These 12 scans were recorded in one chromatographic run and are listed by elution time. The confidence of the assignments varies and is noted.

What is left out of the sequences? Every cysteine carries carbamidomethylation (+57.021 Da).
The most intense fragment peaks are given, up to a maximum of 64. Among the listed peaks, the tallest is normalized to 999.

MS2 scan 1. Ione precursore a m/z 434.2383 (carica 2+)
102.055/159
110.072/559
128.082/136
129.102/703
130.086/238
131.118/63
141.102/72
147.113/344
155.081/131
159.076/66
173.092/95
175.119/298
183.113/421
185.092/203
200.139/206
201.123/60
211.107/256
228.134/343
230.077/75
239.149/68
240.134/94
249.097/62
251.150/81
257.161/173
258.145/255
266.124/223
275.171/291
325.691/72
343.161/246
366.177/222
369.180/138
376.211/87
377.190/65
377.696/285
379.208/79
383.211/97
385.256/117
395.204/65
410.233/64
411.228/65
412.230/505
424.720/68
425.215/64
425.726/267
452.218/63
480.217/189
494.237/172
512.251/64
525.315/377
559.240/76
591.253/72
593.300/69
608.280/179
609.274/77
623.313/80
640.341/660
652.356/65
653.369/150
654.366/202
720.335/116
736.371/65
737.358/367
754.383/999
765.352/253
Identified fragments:
mz,ion
147.113,y1+ +K
275.171,y2+ +Q
412.230,y3+ +H
525.315,y4+ +L
640.341,y5+ +D
754.383,y6+ +N
377.696,y6++
228.134,b2+ +LN
343.161,b3+ +D
593.300,b5+ +LH
129.102,y1-H2O+
130.086,y1-NH3+
257.161,y2-H2O+
258.145,y2-NH3+
395.204,y3-NH3+
623.313,y5-NH3+
736.371,y6-H2O+
737.358,y6-NH3+
369.180,y6-NH3++
211.107,b2-NH3+
200.139,a2+
425.726,prec-NH3++
230.077,internal-ND
251.150,internal-LH
266.124,internal-HQ
366.177,internal-DLH
379.208,internal-LHQ
480.217,internal-NDLH
494.237,internal-DLHQ
110.072,imm H
Ranked matches:
#1 LNDLHQK: 0.98
Precursor mass error: +1.2 ppm; Neutral mass: 866.462 Da

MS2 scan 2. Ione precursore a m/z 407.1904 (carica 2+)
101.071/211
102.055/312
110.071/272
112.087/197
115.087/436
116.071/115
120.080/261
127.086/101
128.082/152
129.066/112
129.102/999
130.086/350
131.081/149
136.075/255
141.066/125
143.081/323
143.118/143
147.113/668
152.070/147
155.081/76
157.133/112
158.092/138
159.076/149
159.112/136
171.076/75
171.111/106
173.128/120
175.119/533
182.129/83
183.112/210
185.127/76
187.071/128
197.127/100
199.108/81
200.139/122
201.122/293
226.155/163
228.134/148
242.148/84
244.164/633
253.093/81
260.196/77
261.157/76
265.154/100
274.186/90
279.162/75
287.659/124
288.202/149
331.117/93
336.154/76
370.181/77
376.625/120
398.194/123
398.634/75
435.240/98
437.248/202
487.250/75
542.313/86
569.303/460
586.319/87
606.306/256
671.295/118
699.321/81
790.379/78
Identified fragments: no assignments
Ranked matches: not identified
Neutral mass: 812.366 Da

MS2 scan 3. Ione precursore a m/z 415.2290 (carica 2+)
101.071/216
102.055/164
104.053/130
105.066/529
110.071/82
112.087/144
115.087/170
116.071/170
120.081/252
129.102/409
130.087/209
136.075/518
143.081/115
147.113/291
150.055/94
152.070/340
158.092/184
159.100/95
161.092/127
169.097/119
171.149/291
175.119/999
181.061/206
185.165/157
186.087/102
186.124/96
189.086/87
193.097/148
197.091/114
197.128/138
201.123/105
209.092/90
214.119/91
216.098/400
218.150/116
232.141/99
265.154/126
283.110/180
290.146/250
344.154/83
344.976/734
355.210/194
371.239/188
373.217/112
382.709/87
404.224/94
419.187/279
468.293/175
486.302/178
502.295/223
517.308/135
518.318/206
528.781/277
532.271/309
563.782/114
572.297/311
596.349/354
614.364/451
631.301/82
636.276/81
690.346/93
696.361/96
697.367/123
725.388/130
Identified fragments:
mz,ion
175.119,y1+ +R
373.217,y3+ +PT
486.302,y4+ +L
614.364,y5+ +Q
216.098,b2+ +SQ
344.154,b3+ +Q
158.092,y1-NH3+
355.210,y3-H2O+
468.293,y4-H2O+
596.349,y5-H2O+
725.388,y6-NH3+
101.071,imm Q
112.087,imm R-NH3
Ranked matches:
#1 SQQLPTR: 0.55
Neutral mass: 828.443 Da

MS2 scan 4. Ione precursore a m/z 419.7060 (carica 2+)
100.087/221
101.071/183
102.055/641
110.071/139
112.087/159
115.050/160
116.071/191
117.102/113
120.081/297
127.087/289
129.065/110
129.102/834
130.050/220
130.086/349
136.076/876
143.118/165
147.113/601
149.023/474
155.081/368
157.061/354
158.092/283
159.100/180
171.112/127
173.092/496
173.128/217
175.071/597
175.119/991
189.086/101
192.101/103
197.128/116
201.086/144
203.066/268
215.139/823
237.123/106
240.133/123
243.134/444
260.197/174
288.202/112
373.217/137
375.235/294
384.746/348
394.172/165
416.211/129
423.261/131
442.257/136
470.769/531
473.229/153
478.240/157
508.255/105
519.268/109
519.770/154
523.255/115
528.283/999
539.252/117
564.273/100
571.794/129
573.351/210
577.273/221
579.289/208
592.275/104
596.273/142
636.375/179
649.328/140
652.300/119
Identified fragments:
mz,ion
175.119,y1+ +R
539.252,y4+ +YNS
596.273,y5+ +G
243.134,b2+ +EL
577.273,b5+ +GYN
158.092,y1-NH3+
102.055,a1+
215.139,a2+
112.087,imm R-NH3
136.076,imm Y
Ranked matches:
#1 ELGYNSR: 0.30
#2 DSLFNSR: 0.10
Neutral mass: 837.397 Da

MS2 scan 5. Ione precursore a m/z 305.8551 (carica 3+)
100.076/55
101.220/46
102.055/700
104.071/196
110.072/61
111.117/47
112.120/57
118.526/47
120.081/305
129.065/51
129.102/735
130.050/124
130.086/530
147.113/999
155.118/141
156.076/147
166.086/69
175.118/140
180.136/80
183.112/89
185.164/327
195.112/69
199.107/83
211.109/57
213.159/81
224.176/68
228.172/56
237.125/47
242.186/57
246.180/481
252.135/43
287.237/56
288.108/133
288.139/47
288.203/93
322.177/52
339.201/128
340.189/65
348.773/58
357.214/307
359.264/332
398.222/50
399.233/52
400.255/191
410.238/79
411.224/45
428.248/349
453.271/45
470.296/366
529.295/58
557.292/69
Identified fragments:
mz,ion
147.113,y1+ +K
246.180,y2+ +V
359.264,y3+ +L
180.136,y3++
242.186,b2+ +KL
357.214,b3+ +D
428.248,b4+ +A
557.292,b5+ +E
129.102,y1-H2O+
130.086,y1-NH3+
228.172,y2-H2O+
470.296,y4-H2O+
224.176,b2-H2O+
339.201,b3-H2O+
340.189,b3-NH3+
410.238,b4-H2O+
411.224,b4-NH3+
400.255,a4+
529.295,a5+
185.164,internal-LV-CO
213.159,internal-LV
102.055,imm E
Ranked matches:
#1 KLDAELVK: 0.90
Precursor mass error: -0.2 ppm; Neutral mass: 914.543 Da

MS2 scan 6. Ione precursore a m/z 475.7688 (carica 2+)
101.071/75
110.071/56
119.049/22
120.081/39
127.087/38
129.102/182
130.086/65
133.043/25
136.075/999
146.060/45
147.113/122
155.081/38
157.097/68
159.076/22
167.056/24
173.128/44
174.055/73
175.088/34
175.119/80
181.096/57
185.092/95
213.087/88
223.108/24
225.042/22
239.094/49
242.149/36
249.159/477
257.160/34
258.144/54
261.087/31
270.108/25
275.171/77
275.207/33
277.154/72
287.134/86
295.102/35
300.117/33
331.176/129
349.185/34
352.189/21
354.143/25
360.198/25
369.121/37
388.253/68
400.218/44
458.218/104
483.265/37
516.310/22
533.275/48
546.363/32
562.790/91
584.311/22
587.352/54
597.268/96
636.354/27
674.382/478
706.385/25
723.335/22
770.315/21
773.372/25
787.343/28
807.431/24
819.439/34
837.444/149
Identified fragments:
mz,ion
147.113,y1+ +K
275.171,y2+ +Q
388.253,y3+ +L
516.310,y4+ +Q
587.352,y5+ +A
674.382,y6+ +S
837.444,y7+ +Y
277.154,b2+ +LY
129.102,y1-H2O+
130.086,y1-NH3+
257.160,y2-H2O+
258.144,y2-NH3+
819.439,y7-H2O+
249.159,a2+
159.076,internal-SA
242.149,internal-QL
287.134,internal-SAQ
400.218,internal-SAQL
101.071,imm Q
136.075,imm Y
Ranked matches:
#1 LYSAQLQK: 0.99
Precursor mass error: -0.2 ppm; Neutral mass: 949.523 Da

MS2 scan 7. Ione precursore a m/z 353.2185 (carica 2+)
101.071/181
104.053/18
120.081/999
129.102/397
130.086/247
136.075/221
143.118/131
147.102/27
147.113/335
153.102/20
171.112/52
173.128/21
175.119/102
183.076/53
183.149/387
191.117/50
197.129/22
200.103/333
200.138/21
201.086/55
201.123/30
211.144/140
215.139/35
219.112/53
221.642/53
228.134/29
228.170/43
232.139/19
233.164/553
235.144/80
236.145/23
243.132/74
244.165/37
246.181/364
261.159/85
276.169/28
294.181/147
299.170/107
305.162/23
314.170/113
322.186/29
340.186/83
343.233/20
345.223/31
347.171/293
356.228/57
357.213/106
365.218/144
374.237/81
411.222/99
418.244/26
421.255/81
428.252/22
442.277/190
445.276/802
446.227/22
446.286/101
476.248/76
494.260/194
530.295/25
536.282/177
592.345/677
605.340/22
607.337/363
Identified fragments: no assignments
Ranked matches: no confident match
Neutral mass: 704.422 Da

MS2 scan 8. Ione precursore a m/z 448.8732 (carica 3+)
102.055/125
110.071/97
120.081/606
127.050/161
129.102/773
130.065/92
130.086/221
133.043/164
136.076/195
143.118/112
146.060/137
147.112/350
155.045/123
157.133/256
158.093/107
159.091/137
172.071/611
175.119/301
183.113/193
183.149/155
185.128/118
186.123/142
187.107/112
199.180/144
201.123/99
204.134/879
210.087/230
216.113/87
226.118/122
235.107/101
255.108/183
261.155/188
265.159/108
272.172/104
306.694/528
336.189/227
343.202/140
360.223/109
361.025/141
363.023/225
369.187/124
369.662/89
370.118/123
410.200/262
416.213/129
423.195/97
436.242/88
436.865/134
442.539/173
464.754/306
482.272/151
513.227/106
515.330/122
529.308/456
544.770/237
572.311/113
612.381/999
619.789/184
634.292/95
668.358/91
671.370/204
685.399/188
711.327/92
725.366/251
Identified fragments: no assignments
Ranked matches: not identified
Neutral mass: 1343.598 Da

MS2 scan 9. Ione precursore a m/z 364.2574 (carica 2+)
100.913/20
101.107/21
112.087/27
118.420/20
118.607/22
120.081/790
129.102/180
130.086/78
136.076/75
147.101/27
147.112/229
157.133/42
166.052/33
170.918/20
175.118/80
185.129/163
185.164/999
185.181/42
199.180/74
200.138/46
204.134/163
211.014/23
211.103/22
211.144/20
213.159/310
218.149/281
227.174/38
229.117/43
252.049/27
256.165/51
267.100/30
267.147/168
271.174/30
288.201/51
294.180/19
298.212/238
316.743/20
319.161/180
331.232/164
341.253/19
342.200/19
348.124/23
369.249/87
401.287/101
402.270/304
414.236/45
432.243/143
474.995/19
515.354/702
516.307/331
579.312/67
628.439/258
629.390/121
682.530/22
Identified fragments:
mz,ion
147.112,y1+ +K
218.149,y2+ +A
331.232,y3+ +L
402.270,y4+ +A
515.354,y5+ +I
628.439,y6+ +L
213.159,b2+ +VL
129.102,y1-H2O+
130.086,y1-NH3+
200.138,y2-H2O+
185.164,a2+
157.133,internal-IA-CO
185.129,internal-IA
199.180,internal-LI-CO
227.174,internal-LI
256.165,internal-ALA
298.212,internal-LIA
369.249,internal-IALA
101.107,imm K
Ranked matches:
#1 VLIALAK: 0.98
Precursor mass error: -0.2 ppm; Protein's organism: Marchantia polymorpha; Neutral mass: 726.500 Da

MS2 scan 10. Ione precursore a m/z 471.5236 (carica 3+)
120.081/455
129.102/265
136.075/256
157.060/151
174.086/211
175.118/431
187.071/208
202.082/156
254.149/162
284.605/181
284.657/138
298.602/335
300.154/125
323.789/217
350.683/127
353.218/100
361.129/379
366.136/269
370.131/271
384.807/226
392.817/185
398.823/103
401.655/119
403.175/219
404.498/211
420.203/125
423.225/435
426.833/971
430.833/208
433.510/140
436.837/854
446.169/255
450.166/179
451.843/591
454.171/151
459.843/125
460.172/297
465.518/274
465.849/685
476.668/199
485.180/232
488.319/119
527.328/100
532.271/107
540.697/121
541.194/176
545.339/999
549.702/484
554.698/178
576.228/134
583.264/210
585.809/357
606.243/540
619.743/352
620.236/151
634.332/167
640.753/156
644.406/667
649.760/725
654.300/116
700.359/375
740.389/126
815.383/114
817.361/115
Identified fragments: no assignments
Ranked matches: none found
Neutral mass: 1411.549 Da

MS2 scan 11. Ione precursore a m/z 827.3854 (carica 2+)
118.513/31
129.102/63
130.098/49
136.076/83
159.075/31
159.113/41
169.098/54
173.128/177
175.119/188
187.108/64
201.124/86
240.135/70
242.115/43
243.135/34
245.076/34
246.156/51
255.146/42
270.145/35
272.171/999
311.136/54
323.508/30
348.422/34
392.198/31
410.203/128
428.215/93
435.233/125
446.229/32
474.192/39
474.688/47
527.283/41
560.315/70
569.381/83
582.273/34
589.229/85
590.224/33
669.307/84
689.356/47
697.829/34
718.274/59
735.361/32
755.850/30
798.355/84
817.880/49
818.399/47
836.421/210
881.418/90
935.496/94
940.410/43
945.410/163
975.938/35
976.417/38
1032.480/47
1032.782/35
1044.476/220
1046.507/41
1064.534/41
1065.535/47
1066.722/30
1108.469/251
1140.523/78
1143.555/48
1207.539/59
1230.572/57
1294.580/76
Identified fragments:
mz,ion
175.119,y1+ +R
246.156,y2+ +A
560.315,y5+ +LSN
689.356,y6+ +E
818.399,y7+ +E
1207.539,b9+
1294.580,b10+ +S
136.076,imm Y
Ranked matches:
#1 QDYRCLEELSNAR: 0.90
Precursor mass error: -0.9 ppm; Neutral mass: 1652.756 Da
Further peaks fit a co-eluting peptide: VSATSVYFESM[+15.9949]PYR/2 at m/z 826.88, with b2+ 187.108, y3+ 435.233, y4+ 582.273, y7+ 945.410, y8+ 1108.469

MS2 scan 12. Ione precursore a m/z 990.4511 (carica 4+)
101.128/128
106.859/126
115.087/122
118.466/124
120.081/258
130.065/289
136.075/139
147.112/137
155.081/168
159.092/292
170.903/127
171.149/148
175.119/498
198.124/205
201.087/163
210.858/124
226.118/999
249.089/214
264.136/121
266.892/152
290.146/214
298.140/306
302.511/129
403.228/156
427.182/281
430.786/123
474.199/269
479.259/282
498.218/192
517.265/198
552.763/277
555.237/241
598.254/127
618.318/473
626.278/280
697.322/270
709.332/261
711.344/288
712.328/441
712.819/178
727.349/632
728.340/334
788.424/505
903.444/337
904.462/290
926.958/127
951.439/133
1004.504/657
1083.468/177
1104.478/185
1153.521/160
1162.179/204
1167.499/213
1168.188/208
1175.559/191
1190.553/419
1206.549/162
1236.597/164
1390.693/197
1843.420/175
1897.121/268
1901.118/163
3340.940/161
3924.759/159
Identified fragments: no assignments
Ranked matches: none found
Neutral mass: 3957.775 Da

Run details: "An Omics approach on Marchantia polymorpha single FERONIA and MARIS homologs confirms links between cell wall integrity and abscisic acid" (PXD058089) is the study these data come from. The sample under study is from Marchantia polymorpha. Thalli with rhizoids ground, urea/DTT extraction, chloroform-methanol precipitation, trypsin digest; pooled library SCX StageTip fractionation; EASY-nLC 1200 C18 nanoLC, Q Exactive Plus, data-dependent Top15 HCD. Experimental condition: run type: fraction series; material: thallus with rhizoids; pooled conditions: Tak-1, Tak-2, Mpfer-1, Mpmri-1; extract: strong cation exchange fractionation; fraction: SCX fraction 7. Digest: trypsin. Spectra were acquired by HCD fragmentation; the instrument was Q Exactive Plus.